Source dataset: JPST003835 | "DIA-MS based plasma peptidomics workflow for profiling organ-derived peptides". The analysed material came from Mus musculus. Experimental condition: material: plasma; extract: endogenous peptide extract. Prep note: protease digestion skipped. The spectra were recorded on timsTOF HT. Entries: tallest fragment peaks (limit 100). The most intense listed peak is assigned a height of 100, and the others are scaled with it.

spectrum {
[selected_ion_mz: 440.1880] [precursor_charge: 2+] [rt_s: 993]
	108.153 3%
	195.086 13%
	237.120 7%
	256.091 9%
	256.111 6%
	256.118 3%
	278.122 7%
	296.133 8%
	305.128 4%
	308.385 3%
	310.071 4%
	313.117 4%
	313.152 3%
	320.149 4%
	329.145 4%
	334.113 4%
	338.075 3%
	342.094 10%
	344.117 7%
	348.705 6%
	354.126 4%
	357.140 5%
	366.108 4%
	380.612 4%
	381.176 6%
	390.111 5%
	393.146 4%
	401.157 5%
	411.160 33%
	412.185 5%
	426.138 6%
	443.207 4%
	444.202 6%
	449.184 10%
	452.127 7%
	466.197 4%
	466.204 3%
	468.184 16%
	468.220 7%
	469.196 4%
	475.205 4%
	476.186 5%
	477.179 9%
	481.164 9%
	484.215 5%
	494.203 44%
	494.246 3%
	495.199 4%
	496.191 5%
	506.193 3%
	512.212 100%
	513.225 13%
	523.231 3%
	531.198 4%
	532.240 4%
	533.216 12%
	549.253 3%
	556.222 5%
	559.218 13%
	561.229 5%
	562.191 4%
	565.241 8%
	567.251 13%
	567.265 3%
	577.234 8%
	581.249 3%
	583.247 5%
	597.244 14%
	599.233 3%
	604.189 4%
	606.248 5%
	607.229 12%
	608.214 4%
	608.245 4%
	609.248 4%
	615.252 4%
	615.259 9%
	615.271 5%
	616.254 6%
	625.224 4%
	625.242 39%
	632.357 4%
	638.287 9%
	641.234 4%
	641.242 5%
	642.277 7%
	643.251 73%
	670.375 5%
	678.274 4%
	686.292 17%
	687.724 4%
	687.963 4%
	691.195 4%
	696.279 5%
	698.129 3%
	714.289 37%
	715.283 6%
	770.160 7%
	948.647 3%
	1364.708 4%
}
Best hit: HGTDTMAF, very strong
Modifications: none
Chemical formula: C37H54N10O13S
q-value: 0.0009
From protein: 60 kDa lysophospholipase (Aspg, A0JNU3)
Organism: Mus musculus
Observed mass: 878.361 Da
Peak identities: 195.09 -> b2+ | 237.12 -> y2+ | 278.12 -> b3-H2O+ | 296.13 -> b3+ | 313.12 -> b6-H2O++ | 393.15 -> b4-H2O+ | 411.16 -> b4+ | 484.22 -> a5+ | 494.20 -> b5-H2O+ | 512.21 -> b5+ | 615.25 -> a6+ | 625.24 -> b6-H2O+ | 643.25 -> b6+ | 686.29 -> a7+ | 696.28 -> b7-H2O+ | 714.29 -> b7+